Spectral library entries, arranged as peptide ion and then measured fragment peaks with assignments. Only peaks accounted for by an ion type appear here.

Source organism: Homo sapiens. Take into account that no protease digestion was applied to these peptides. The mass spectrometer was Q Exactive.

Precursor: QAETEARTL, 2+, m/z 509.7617
172.109 [11] [a2+] | 182.093 [18] [b2-H2O+] | 183.076 [15] [b2-NH3+] | 200.104 [6] [b2+] | 213.087 [7] [internal-ET-H2O] | 231.097 [5] [internal-ET] |
233.150 [5] [y2+] | 311.134 [7] [b3-H2O+] | 312.120 [8] [b3-NH3+] | 329.146 [7] [b3+] | 389.251 [14] [y3+] | 413.171 [6] [b4-NH3+] |
444.214 [12] [b8++] | 460.288 [83] [y4+] | 541.224 [6] [b5-H2O+] | 571.320 [11] [y5-H2O+] | 589.330 [69] [y5+] | 672.368 [6] [y6-H2O+] |
690.379 [88] [y6+] | 801.406 [22] [y7-H2O+] | 819.418 [100] [y7+] | 890.457 [29] [y8+]
Estimated confidence: very strong

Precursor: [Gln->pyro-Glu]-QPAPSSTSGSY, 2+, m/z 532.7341
136.076 [81] [Imm-Y] | 181.097 [20] [a2+] | 182.081 [100] [y1+] | 209.093 [23] [b2+] | 251.103 [9] [y2-H2O+] | 256.129 [9] [internal-APS] |
269.113 [26] [y2+] | 436.219 [9] [a5+] | 446.203 [17] [b5-H2O+] | 464.214 [43] [b5+] | 767.321 [9] [y8-H2O+] | 785.330 [11] [y8+]
Estimated confidence: very strong

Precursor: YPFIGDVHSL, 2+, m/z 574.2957
132.102 [14] [y1+] | 136.076 [95] [Imm-Y] | 217.133 [40] [internal-PF-CO] | 233.128 [41] [a2+] | 237.135 [11] [internal-VH] | 245.128 [39] [internal-PF] |
261.123 [39] [b2+] | 356.192 [32] [y3+] | 408.192 [22] [b3+] | 409.183 [13] [internal-GDVH] | 437.250 [12] [y4-H2O+] | 455.260 [26] [y4+] |
530.262 [13] [internal-PFIGD] | 609.296 [21] [y6-H2O+] | 627.309 [53] [y6+] | 722.387 [13] [y7-H2O+] | 740.395 [70] [y7+] | 869.445 [17] [y8-H2O+] |
887.461 [82] [y8+] | 966.498 [18] [y9-H2O+] | 984.518 [100] [y9+]
Estimated confidence: very strong